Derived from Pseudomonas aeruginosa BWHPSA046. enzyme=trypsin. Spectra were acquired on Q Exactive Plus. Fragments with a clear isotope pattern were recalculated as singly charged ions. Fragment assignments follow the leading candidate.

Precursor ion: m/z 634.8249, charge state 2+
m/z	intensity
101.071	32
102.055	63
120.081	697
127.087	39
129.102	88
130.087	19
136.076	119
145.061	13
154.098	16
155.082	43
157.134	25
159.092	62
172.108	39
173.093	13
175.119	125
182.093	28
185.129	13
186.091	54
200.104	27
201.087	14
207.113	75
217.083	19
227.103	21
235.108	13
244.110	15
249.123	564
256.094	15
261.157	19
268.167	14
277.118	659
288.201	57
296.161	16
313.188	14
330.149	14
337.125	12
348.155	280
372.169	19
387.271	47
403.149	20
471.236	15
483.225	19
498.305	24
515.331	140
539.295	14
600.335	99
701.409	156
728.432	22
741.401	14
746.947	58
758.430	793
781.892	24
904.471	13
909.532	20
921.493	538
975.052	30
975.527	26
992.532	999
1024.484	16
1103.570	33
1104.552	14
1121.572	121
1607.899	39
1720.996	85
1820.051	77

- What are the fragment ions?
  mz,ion
175.12,y1
288.20,y2
387.27,y3
515.33,y4
701.41,y5
758.43,y6
921.49,y7
992.53,y8
1121.57,y9
277.12,b2
348.16,b3
498.31,y4-NH3
741.40,y6-NH3
904.47,y7-NH3
1103.57,y9-H2O
1104.55,y9-NH3
330.15,b3-H2O
249.12,a2
173.09,internal EA-CO
201.09,internal EA
207.11,internal AY-CO
235.11,internal AY
244.11,internal GW
372.17,internal GWQ
471.24,internal GWQV
101.07,imm. Q
102.06,imm. E
120.08,imm. F
136.08,imm. Y
159.09,imm. W

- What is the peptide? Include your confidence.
  FEAYGWQVIR (99%)

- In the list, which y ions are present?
  y1, y2, y3, y4, y5, y6, y7, y8 and y9.

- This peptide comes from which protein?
  Transketolase (tktA, A0A0F6U9A8), residues 205 to 214; it is shared, with other genes numbering 2.